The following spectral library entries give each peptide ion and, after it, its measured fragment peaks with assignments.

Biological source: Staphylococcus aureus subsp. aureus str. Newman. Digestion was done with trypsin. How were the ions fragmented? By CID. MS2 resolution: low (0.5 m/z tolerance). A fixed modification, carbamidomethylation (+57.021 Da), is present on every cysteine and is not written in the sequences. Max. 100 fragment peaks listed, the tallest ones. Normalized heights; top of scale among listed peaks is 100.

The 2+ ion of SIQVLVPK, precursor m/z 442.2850
129.1 (int. 6) (y(1)-H2O)
158.2 (int. 9)
173.2 (int. 27) (a(2))
175.2 (int. 20)
197.1 (int. 10)
201.1 (int. 20) (b(2))
229.1 (int. 17)
244.2 (int. 29) (y(2))
258.2 (int. 4)
268.2 (int. 8)
272.2 (int. 11)
274.3 (int. 38)
275.2 (int. 5)
313.5 (int. 4)
325.5 (int. 6)
329.2 (int. 11) (b(3))
333.2 (int. 14)
335.0 (int. 7)
342.2 (int. 24) (y(6)++)
343.3 (int. 31) (y(3))
350.0 (int. 4)
356.6 (int. 4)
359.0 (int. 4)
368.5 (int. 11)
369.3 (int. 10)
373.1 (int. 5)
380.2 (int. 4)
384.4 (int. 5)
385.4 (int. 8)
386.7 (int. 4)
387.9 (int. 5)
389.3 (int. 5)
390.2 (int. 5)
396.3 (int. 6)
397.4 (int. 7)
398.6 (int. 7)
401.7 (int. 4)
402.4 (int. 6)
406.3 (int. 5)
407.3 (int. 6)
408.3 (int. 9)
410.7 (int. 8)
411.5 (int. 8)
412.4 (int. 18)
414.3 (int. 11)
419.7 (int. 38)
420.4 (int. 38)
421.1 (int. 5)
423.4 (int. 5)
424.3 (int. 39)
425.3 (int. 27)
426.9 (int. 36)
427.9 (int. 20)
430.0 (int. 33)
433.0 (int. 76) (precursor-H2O++)
433.9 (int. 7)
435.7 (int. 20)
452.4 (int. 5)
456.4 (int. 8) (y(4))
460.4 (int. 6)
473.4 (int. 4)
490.4 (int. 4)
494.0 (int. 6)
495.1 (int. 5)
496.2 (int. 5)
497.4 (int. 16)
498.4 (int. 4)
503.5 (int. 4)
513.3 (int. 5)
516.3 (int. 6)
517.0 (int. 5)
523.4 (int. 7) (b(5)-H2O)
525.2 (int. 46)
526.0 (int. 18)
531.9 (int. 12)
533.4 (int. 9)
534.5 (int. 5)
541.2 (int. 25) (b(5))
543.5 (int. 4)
554.8 (int. 9)
555.5 (int. 26) (y(5))
562.0 (int. 5)
570.3 (int. 12)
570.9 (int. 8)
584.1 (int. 22)
585.1 (int. 7)
588.8 (int. 10)
589.5 (int. 14)
590.4 (int. 4)
591.4 (int. 6)
598.4 (int. 9)
605.3 (int. 5)
606.1 (int. 10)
622.4 (int. 7) (b(6)-H2O)
640.5 (int. 29) (b(6))
642.3 (int. 5)
654.4 (int. 5)
657.4 (int. 11)
683.5 (int. 100) (y(6))
738.4 (int. 13)
Chance of being right: 99%

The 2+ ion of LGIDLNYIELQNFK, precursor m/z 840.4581
381.2 (int. 8) (b(4)-H2O)
399.3 (int. 22) (b(4))
408.3 (int. 20) (y(3))
478.3 (int. 7)
512.2 (int. 13) (b(5))
513.4 (int. 8)
518.3 (int. 8) (y(4)-H2O)
519.2 (int. 13)
536.2 (int. 31) (y(4))
581.4 (int. 8)
609.4 (int. 34) (b(6)-NH3)
610.4 (int. 10) (b(6)-NH3 isotope)
619.4 (int. 7)
626.4 (int. 11) (b(6))
649.4 (int. 45) (y(5))
650.5 (int. 11) (y(5) isotope)
658.3 (int. 7)
671.5 (int. 7)
689.2 (int. 7)
709.5 (int. 12)
731.0 (int. 8)
744.4 (int. 12)
745.5 (int. 9)
754.6 (int. 8)
760.5 (int. 8) (y(6)-H2O)
761.5 (int. 9) (a(7) or y(6)-NH3)
771.7 (int. 8)
772.5 (int. 55)
773.4 (int. 18)
774.5 (int. 8)
778.4 (int. 100) (y(6))
779.5 (int. 41) (y(6) isotope)
784.0 (int. 85) (y(13)++)
786.8 (int. 7)
789.6 (int. 21) (b(7))
790.6 (int. 11) (b(7) isotope)
791.9 (int. 8)
795.7 (int. 12)
801.7 (int. 11)
807.7 (int. 8)
812.2 (int. 9)
813.1 (int. 10)
814.5 (int. 12)
822.8 (int. 14)
823.5 (int. 9)
826.2 (int. 7)
829.8 (int. 12)
830.5 (int. 7)
831.7 (int. 22) (precursor-H2O++)
858.6 (int. 8)
879.3 (int. 12)
880.2 (int. 12)
885.5 (int. 19) (b(8)-NH3)
886.7 (int. 8) (b(8)-NH3 isotope)
891.5 (int. 98) (y(7))
892.6 (int. 40) (y(7) isotope)
895.4 (int. 8)
902.6 (int. 15) (b(8))
903.8 (int. 10)
918.5 (int. 9)
921.9 (int. 8)
932.7 (int. 18)
935.7 (int. 13)
942.2 (int. 8)
959.6 (int. 9)
975.5 (int. 8)
977.4 (int. 7)
981.3 (int. 9)
986.6 (int. 12)
987.8 (int. 9)
988.6 (int. 9)
996.7 (int. 31)
997.7 (int. 8)
999.9 (int. 9)
1000.6 (int. 8)
1006.2 (int. 12)
1012.0 (int. 9)
1013.6 (int. 8) (b(9)-H2O)
1014.5 (int. 11) (b(9)-NH3)
1017.8 (int. 8)
1029.2 (int. 9)
1030.0 (int. 14)
1031.6 (int. 25) (b(9))
1032.7 (int. 9) (b(9) isotope)
1045.1 (int. 37)
1045.8 (int. 13)
1046.8 (int. 9)
1054.7 (int. 75) (y(8))
1055.6 (int. 43) (y(8) isotope)
1144.5 (int. 23)
1145.6 (int. 8)
1160.5 (int. 7)
1168.6 (int. 84) (y(9))
1169.7 (int. 56) (y(9) isotope)
1272.7 (int. 17) (b(11))
1281.7 (int. 23) (y(10))
1282.8 (int. 17) (y(10) isotope)
1379.8 (int. 8)
1396.7 (int. 23) (y(11))
1397.8 (int. 15) (y(11) isotope)
Chance of being right: 99%